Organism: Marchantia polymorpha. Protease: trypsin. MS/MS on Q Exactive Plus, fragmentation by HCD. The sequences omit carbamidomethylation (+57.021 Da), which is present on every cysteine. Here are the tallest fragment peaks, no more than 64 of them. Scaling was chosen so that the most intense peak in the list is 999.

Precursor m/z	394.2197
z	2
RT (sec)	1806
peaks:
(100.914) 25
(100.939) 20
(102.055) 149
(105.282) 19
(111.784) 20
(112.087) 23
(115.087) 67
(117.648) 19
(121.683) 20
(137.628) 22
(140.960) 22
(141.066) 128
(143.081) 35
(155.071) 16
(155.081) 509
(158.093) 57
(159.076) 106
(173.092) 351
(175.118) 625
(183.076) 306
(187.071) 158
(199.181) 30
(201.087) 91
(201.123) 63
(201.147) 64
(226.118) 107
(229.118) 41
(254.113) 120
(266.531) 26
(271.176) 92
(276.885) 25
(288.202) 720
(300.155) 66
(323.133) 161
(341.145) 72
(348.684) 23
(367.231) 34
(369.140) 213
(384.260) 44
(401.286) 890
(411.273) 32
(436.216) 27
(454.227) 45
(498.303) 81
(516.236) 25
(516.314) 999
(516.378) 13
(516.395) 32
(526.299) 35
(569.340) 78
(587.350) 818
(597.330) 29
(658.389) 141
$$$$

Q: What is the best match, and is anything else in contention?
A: EAADIIR - 99%

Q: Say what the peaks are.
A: 175.118 [y1 +R]; 288.202 [y2 +I]; 401.286 [y3 +I]; 516.314 [y4 +D]; 587.350 [y5 +A]; 658.389 [y6 +A]; 201.087 [b2 +EA]; 158.093 [y1-NH3]; 271.176 [y2-NH3]; 384.260 [y3-NH3]; 498.303 [y4-H2O]; 569.340 [y5-H2O]; 183.076 [b2-H2O]; 254.113 [b3-H2O]; 369.140 [b4-H2O]; 102.055 [a1]; 173.092 [a2]; 115.087 [internal AA-CO]; 143.081 [internal AA]; 159.076 [internal AD-CO]; 187.071 [internal AD]; 201.123 [internal DI-CO]; 229.118 [internal DI]; 300.155 [internal ADI]; 112.087 [imm R-NH3]

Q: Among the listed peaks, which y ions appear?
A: y1, y2, y3, y4, y5 and y6.

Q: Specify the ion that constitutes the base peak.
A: m/z 516.314 represents y4, namely the last 4 residues (DIIR), charge 1+.